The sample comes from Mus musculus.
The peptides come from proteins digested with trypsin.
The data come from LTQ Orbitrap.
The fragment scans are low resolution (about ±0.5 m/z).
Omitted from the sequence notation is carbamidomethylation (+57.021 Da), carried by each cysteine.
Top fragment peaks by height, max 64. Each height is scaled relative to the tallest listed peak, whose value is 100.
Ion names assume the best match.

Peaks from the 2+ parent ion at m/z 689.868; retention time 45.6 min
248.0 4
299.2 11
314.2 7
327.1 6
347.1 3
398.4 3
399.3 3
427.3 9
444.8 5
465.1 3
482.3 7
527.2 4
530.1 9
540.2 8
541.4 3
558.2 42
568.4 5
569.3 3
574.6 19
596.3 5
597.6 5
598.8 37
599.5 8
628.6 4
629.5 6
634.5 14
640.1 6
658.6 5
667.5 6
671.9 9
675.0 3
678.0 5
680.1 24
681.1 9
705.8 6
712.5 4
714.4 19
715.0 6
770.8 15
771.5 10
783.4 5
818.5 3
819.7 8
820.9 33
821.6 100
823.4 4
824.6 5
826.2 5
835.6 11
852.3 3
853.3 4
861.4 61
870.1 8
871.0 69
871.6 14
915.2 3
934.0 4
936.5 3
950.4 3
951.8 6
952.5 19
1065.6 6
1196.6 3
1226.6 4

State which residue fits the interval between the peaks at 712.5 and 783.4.
For a gap of 70.9, the match is alanine (A), with residue mass 71.0.

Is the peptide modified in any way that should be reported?
Yes, record a heavy SILAC label on K14.

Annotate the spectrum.
y6 = 596.3, y7 = 667.5, y9 = 821.6, y10 = 952.5, y11 = 1065.6, b3 = 314.2, b4 = 427.3, b5 = 558.2, b7 = 712.5, b8 = 783.4, b13 = 1226.6, b5-H2O = 540.2, b9-H2O = 852.3, a5 = 530.1, b5-H2O+i = 541.4

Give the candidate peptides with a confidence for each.
1. IAELMPGASGAEVK(+6) [0.99]

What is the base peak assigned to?
The peak at m/z 821.6 comes from y9, that is, the last 9 residues (PGASGAEVK), charge 1+.

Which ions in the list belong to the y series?
y6, y7, y9, y10 and y11.

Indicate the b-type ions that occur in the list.
b3, b4, b5, b7, b8 and b13.

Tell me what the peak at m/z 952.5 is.
It is y10 at m/z 952.5: the last 10 residues (MPGASGAEVK), charge 1+.